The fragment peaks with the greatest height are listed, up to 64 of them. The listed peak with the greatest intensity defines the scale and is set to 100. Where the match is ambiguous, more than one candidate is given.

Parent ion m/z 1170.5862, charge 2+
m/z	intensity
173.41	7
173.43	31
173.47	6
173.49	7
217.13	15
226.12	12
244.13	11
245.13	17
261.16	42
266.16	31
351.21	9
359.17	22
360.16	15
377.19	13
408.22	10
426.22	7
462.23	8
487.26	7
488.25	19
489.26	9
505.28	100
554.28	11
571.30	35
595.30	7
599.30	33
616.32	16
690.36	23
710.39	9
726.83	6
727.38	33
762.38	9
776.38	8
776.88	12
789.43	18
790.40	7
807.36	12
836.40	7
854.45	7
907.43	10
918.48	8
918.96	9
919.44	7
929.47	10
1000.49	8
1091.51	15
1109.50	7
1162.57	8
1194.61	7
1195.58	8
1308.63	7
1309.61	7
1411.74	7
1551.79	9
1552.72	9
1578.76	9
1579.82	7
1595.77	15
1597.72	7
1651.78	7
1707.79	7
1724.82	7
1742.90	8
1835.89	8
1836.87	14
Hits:
1. LGYQHKW[+15.9949]AGHNSGVVGQPFNK (confidence 90%)
Mods: oxidation on W7
Bond coverage: 12 of 20
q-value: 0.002
Source protein: Major outer membrane protein (HMPREF0397_1003, D5RCR8)
Location: 194-214
Taxon: Fusobacterium nucleatum
Neutral mass: 2339.158 Da
Labelled peaks:
y4: 505.28
y2: 261.16
a5: 571.30
b5: 599.30
b6: 727.38
internal-HK: 266.16
y6: 690.36
internal-PFN: 359.17
y4-17: 488.25
y7: 789.43
internal-PF: 245.13
y5-17: 616.32
y15-18: 1595.77
internal-PF-28: 217.13
internal-QP: 226.12
b14(2+)+i: 776.88
y2-17: 244.13
y3: 408.22
b7: 929.47
b14(2+): 776.38
b8: 1000.49
b4: 462.23
b17: 1835.89
b11: 1308.63
y16-17: 1724.82
b13(2+): 726.83

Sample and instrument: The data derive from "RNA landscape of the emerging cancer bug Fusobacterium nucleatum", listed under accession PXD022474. Taxon: Fusobacterium nucleatum subsp. nucleatum ATCC 23726. Sample conditions: strain: ATCC 23726. Proteolysis was carried out with trypsin. Peptides were fragmented with HCD and the spectra were recorded on Orbitrap Fusion.